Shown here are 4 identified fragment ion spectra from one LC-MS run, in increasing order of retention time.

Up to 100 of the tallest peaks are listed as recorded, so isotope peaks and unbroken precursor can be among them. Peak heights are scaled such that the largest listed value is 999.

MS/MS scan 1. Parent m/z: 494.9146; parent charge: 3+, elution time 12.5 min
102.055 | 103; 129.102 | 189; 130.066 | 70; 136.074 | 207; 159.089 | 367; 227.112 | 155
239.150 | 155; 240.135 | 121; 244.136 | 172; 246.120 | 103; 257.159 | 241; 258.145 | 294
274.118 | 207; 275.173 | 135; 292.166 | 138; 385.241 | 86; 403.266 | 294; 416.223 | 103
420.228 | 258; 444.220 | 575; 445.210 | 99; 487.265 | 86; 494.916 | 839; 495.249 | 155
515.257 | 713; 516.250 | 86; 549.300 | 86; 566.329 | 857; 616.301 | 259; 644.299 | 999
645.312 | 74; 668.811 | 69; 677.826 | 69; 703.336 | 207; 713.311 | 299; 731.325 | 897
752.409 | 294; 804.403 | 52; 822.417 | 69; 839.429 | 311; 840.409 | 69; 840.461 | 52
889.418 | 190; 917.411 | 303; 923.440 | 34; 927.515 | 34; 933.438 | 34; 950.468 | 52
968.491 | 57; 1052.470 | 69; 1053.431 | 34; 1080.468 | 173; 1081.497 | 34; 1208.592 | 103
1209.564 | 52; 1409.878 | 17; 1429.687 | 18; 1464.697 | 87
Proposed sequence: SRAEAESWYKQK
Match probability: 0.99
Mods: none
Share of listed intensity explained: 88%
Order not fixed by the main ion series: S1-R2, A3-E4
Explained peaks: immonium E (102.055) | y1-H2O (129.102) | immonium Y (136.074) | immonium W (159.089) | b2-NH3 (227.112) | b2 (244.136) | y2-H2O (257.159) | y2-NH3 (258.145) | SW internal (274.118) | y2 (275.173) | YK internal (292.166) | y3 (403.266) | a4 (416.223) | y6(2+) (420.228) | b4 (444.220) | a5 (487.265) | prec(3+) (494.916) | prec(3+) iso1 (495.249) | b5 (515.257) | y4-NH3 (549.300) | y4 (566.329) | a6 (616.301) | b6 (644.299) | b11(2+) (668.811) | a7 (703.336) | b7-H2O (713.311) | b7 (731.325) | y5 (752.409) | y6-NH3 (822.417) | y6 (839.429) | a8 (889.418) | b8 (917.411) | y7-H2O (950.468) | y7 (968.491) | b9 (1080.468) | b10 (1208.592)

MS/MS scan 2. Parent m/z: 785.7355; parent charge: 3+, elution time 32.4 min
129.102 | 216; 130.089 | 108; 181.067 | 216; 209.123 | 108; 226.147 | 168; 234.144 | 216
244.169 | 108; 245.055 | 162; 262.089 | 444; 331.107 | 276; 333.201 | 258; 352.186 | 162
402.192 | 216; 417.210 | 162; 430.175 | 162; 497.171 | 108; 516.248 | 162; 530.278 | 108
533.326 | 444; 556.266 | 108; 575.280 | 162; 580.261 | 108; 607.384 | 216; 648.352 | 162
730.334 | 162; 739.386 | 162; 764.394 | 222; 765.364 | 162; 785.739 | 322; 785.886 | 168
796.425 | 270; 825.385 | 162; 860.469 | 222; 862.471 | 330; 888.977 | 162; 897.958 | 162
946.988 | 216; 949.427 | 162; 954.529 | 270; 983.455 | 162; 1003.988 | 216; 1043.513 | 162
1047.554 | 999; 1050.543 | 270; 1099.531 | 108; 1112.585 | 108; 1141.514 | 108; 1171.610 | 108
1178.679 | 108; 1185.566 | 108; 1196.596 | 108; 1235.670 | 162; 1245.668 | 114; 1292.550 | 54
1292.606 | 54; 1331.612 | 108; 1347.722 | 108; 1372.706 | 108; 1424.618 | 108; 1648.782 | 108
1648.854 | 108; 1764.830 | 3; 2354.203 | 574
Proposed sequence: NM[Oxidation]SVIAHVDHGKSTLTDSLVSK
Match probability: 0.90
Mods: oxidation on M2
Share of listed intensity explained: 44%
Order not fixed by the main ion series: N1-M2, S3-V4, A6-D9, S13-T14, L15-T16, S18-V20, S21-K22
Explained peaks: y1-H2O (129.102) | y1-NH3 (130.089) | y2 (234.144) | b2-NH3 (245.055) | b2 (262.089) | b3-H2O (331.107) | b4-H2O (430.175) | y5 (533.326) | b11-H2O(2+) (580.261) | y6 (648.352) | prec-CH4SO(3+) (764.394) | y8 (862.471) | y17-H2O(2+) (888.977) | y17(2+) (897.958) | y18(2+) (954.529) | b9 (983.455) | y20(2+) (1047.554) | y10 (1050.543) | y21-NH3(2+) (1112.585) | y11 (1178.679) | y12 (1235.670)

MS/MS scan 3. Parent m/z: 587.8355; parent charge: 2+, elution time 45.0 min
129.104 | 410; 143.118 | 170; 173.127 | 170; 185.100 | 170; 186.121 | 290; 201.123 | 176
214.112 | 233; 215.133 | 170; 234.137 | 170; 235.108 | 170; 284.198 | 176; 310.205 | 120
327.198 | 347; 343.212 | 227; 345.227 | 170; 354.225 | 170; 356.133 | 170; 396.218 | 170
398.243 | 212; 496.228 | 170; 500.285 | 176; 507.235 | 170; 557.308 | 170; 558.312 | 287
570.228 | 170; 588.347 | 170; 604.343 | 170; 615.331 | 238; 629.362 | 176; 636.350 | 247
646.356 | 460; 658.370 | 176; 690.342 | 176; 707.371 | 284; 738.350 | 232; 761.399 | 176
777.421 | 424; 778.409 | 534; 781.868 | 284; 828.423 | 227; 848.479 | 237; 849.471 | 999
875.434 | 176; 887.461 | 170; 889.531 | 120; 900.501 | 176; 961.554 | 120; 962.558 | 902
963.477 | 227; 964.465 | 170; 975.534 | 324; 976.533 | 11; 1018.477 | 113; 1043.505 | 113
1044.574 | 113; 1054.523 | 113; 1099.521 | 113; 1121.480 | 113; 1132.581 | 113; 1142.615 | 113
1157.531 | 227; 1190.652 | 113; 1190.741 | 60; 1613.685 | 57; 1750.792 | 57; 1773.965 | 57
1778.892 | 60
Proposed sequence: NVLAAASPYIR
Match probability: 0.90
Mods: none
Share of listed intensity explained: 15%
Taxon: Cyprinus carpio
Order not fixed by the main ion series: N1-V2, A5-Y9, I10-R11
Explained peaks: a2 (186.121) | b3 (327.198) | b4 (398.243) | b8-NH3 (707.371) | y7 (777.421) | y8 (848.479) | b9 (887.461) | y9 (961.554)

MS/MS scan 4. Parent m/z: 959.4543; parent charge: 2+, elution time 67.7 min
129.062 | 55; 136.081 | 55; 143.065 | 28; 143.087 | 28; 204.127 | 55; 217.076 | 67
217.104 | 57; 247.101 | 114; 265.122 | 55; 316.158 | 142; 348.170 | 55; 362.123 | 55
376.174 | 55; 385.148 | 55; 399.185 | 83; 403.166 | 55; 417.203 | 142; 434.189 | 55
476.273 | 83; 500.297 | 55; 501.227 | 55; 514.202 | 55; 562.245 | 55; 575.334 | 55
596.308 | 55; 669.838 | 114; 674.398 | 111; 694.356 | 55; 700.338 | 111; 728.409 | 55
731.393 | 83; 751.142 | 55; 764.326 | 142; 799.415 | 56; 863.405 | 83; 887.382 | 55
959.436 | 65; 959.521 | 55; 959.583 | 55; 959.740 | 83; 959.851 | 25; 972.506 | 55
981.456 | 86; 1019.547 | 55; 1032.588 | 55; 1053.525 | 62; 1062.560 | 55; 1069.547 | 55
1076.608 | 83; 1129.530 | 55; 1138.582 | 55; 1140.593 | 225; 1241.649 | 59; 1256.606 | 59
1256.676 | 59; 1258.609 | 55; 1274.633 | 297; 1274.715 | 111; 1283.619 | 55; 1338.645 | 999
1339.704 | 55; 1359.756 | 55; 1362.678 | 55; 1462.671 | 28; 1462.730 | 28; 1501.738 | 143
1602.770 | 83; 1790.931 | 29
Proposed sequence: TDVTYPTGFM[Oxidation]DVVSIEK
Match probability: 0.90
Mods: oxidation on M10
Share of listed intensity explained: 33%
Order not fixed by the main ion series: T1-V3, P6-D11, S14-K17
Explained peaks: b4-H2O (399.185) | b4 (417.203) | y4 (476.273) | b5-H2O (562.245) | y5 (575.334) | y12(2+) (669.838) | y6 (674.398) | y9-CH4SO (1019.547) | y12 (1338.645) | y13 (1501.738) | y14 (1602.770)

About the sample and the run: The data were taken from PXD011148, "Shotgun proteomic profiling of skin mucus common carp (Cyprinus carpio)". Origin (species): Cyprinus carpio. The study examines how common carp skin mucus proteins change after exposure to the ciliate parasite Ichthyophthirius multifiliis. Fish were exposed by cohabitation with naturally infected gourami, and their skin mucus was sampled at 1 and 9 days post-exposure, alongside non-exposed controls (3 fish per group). Mucus solubilized in urea/thiourea/CHAPS lysis buffer, sonicated; 1D SDS-PAGE, silver staining, in-gel trypsin digestion; nano-LC on a 25 cm PepMap C18 column, TripleTOF 5600+ with IDA library runs and SWATH quantification. Sample details: material: skin mucus; treatment: Ichthyophthirius multifiliis exposure by cohabitation; time: 1 day post-exposure; group: exposed 1 day. The digesting enzyme was trypsin. The peptides were measured on TripleTOF 5600.